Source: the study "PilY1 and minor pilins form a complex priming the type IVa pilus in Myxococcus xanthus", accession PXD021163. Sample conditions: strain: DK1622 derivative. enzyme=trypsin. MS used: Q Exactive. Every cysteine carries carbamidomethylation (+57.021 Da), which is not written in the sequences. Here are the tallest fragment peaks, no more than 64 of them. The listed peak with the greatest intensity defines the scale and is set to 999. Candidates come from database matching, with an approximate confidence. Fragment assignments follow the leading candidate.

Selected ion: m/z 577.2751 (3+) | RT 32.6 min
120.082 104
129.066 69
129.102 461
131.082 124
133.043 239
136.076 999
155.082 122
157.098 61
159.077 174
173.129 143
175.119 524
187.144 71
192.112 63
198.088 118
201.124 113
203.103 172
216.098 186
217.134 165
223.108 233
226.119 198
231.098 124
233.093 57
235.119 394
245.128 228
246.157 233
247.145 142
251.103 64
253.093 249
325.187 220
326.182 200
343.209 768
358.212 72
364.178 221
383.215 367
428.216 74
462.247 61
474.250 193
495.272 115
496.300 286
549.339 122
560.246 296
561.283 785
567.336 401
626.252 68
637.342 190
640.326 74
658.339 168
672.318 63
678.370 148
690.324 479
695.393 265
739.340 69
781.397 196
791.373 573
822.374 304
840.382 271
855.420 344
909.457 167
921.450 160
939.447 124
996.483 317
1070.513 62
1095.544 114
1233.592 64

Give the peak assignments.
175.119 [y1], 246.157 [y2], 343.209 [y3], 474.250 [y4], 561.283 [y5], 690.324 [y6], 791.373 [y7], 159.077 [b2], 216.098 [b3], 626.252 [b7], 739.340 [b8], 840.382 [b9], 939.447 [b10], 326.182 [y3-NH3], 672.318 [y6-H2O], 198.088 [b3-H2O], 822.374 [b9-H2O], 921.450 [b10-H2O], 131.082 [a2]

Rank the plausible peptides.
  GTGGSHELTVTESMPAR - secure
Probably mixed in: HPFLYSQCQAIHAR [z=3] - 235.119 [b2], 383.215 [y3], 495.272 [b4], 496.300 [y4], 567.336 [y5], 658.339 [b5], 695.393 [y6], 1070.513 [y9]